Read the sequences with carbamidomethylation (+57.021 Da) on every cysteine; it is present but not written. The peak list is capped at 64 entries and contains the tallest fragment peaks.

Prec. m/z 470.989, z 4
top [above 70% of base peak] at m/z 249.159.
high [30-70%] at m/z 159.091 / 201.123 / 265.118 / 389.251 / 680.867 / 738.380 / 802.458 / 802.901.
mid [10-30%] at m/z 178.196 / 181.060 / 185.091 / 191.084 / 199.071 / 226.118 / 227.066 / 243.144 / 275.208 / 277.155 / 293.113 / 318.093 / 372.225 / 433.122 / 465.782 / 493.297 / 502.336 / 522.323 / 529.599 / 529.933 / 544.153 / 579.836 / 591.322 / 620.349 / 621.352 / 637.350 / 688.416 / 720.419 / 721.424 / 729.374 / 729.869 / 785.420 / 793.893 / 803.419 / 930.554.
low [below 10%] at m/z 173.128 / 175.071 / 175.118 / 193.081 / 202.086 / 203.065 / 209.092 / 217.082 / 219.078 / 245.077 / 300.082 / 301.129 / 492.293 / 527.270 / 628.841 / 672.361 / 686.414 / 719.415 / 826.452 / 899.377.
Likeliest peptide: LYEDSDDLKNWINKK
Assignment confidence: 0.99
Also possible: none found
Modifications: none
Formula: C84H129N21O28
Theoretical neutral mass: 1879.9316 Da
Share of listed intensity explained: 69%
Protein match: Spectrin alpha chain, erythrocytic 1 (SPTA1, P02549)
Observed mass: 1879.927 Da
Stretches of unproven order: L1-Y2
Interpreted peaks: 275.21 y2 | 389.25 y3 | 502.34 y4 | 688.42 y5 | 802.46 y6 | 930.55 y7 | 465.78 y7²⁺ | 522.32 y8²⁺ | 579.84 y9²⁺ | 637.35 y10²⁺ | 680.87 y11²⁺ | 738.38 y12²⁺ | 802.90 y13²⁺ | 277.16 b2 | 372.23 y3-NH3 | 628.84 y10-NH3²⁺ | 729.37 y12-H2O²⁺ | 729.87 y12-NH3²⁺ | 793.89 y13-H2O²⁺ | 249.16 a2 | 175.07 int DS-CO | 203.07 int DS | 217.08 int ED-CO | 227.07 int ED-H2O | 243.14 int KN | 245.08 int ED | 265.12 int YE-CO | 293.11 int YE | 300.08 int DSD-H2O | 301.13 int NW | 318.09 int DSD | 433.12 int DSDD | 159.09 imm(W)

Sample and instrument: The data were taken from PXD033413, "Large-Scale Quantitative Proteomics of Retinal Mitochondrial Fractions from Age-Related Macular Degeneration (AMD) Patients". The sample was taken from Homo sapiens. Recorded for this sample: material: retinal pigment epithelium, organelle-enriched fraction; clinical group: early AMD (Minnesota Grading System stage 2). Proteolysis: trypsin. The experiment used Orbitrap Fusion Lumos as its mass spectrometer.